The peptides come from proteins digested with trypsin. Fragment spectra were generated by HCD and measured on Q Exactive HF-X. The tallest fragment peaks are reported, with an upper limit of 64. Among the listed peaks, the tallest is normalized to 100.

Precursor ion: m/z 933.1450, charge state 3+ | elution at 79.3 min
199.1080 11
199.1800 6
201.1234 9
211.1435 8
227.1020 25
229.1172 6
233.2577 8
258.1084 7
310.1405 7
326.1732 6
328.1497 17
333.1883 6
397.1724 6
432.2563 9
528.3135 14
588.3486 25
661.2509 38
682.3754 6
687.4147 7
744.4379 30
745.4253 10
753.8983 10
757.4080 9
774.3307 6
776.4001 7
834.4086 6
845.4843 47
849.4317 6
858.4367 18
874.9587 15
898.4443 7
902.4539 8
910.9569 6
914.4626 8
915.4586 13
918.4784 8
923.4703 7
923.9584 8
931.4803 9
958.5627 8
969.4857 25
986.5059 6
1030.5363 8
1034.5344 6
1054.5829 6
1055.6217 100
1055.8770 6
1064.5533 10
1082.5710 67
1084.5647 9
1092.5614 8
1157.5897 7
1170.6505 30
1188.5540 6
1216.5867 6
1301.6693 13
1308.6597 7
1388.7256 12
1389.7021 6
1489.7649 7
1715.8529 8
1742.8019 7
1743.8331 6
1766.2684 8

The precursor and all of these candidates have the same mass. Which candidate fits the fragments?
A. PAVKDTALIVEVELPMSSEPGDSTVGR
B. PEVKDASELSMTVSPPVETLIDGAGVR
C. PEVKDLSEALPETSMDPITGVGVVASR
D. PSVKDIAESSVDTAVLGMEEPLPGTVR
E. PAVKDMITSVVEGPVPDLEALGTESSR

Answer C: PEVKDLSEALPETSMDPITGVGVVASR. Matched b and y ions stand at 2 for A, 4 for B, 23 for C, 1 for D and 0 for E.

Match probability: 99%
Ions assigned:
199.1080	a(2)
201.1234	LS internal
211.1435	LP internal
227.1020	b(2)
229.1172	EV internal
310.1405	PET-H2O internal
326.1732	b(3)
328.1497	PET internal
333.1883	y(3)
432.2563	y(4)
528.3135	y(11)²⁺
588.3486	y(6)
661.2509	PETSMD internal
682.3754	b(6)
687.4147	y(7)
744.4379	y(8)
845.4843	y(9)
849.4317	y(17)-H2O²⁺
858.4367	y(17)²⁺
898.4443	b(8)
958.5627	y(10)
969.4857	b(9)
1054.5829	a(10)
1055.6217	y(11)
1064.5533	b(10)-H2O
1082.5710	b(10)
1170.6505	y(12)
1301.6693	y(13)
1308.6597	b(12)
1388.7256	y(14)
1489.7649	y(15)
1715.8529	y(17)
1742.8019	b(16)